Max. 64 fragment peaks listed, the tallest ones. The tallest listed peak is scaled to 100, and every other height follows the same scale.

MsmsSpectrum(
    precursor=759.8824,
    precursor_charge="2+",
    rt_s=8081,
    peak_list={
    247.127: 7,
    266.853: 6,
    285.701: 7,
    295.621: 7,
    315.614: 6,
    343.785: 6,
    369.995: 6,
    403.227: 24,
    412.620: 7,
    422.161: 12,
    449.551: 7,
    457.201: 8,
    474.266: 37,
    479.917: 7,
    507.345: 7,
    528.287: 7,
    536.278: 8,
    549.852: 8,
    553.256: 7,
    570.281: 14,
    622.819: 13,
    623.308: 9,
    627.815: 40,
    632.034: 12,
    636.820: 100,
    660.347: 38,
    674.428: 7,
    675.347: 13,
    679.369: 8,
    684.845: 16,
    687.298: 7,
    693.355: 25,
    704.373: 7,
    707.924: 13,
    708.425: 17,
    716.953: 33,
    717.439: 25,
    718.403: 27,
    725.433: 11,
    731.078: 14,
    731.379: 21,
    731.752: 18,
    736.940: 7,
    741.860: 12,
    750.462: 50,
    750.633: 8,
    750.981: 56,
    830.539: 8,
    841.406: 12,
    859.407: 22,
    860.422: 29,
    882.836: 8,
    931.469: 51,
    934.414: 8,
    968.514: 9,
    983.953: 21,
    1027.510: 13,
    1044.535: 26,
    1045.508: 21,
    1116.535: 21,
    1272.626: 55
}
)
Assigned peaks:
247.127 y2
403.227 y3
457.201 b5-H2O
474.266 y4
570.281 b6-H2O
627.815 b12-H2O++
636.820 b12++
660.347 y5
684.845 b13-NH3++
693.355 b13++
731.379 y6
841.406 b9-H2O
859.407 b9
860.422 y7
931.469 y8
1027.510 y9-NH3
1044.535 y9
1045.508 b10
1116.535 b11
1272.626 b12
Best hit: SNTTAIAEAWARLD
How sure: 0.99
Runners-up: nothing close
Elemental formula: C65H103N19O23
Intensity explained: 52%
Backbone bonds with an ion: 9 of 13
Stretches of unproven order: S1-A5

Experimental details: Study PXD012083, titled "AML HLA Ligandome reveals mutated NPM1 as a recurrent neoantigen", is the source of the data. The specimen is from Homo sapiens. Sample details: material: peripheral blood mononuclear cells; clinical group: acute myeloid leukemia; extract: HLA-bound peptides (immunoprecipitation). No digest: the peptides were measured without adding a protease. The technique used to fragment the peptides was CID.